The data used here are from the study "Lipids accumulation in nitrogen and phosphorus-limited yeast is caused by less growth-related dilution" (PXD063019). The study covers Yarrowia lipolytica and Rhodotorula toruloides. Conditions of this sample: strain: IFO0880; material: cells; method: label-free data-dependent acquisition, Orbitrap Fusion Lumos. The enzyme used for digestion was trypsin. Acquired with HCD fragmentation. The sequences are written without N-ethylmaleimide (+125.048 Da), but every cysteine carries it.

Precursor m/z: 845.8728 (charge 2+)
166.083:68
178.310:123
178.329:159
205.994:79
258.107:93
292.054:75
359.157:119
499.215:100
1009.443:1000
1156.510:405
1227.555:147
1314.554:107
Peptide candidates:
#1 SSTTSAFPTSSSSNDSK: 0.60
#2 anything else: 0.40
Neutral mass: 1689.731 Da
Fragment ions:
166.083:68 <unassigned>
178.310:123 <unassigned>
178.329:159 <unassigned>
205.994:79 <unassigned>
258.107:93 <b3-H2O+>
292.054:75 <unassigned>
359.157:119 <b4-H2O+>
499.215:100 <unassigned>
1009.443:1000 <y10+>
1156.510:405 <y11+>
1227.555:147 <y12+>
1314.554:107 <unassigned>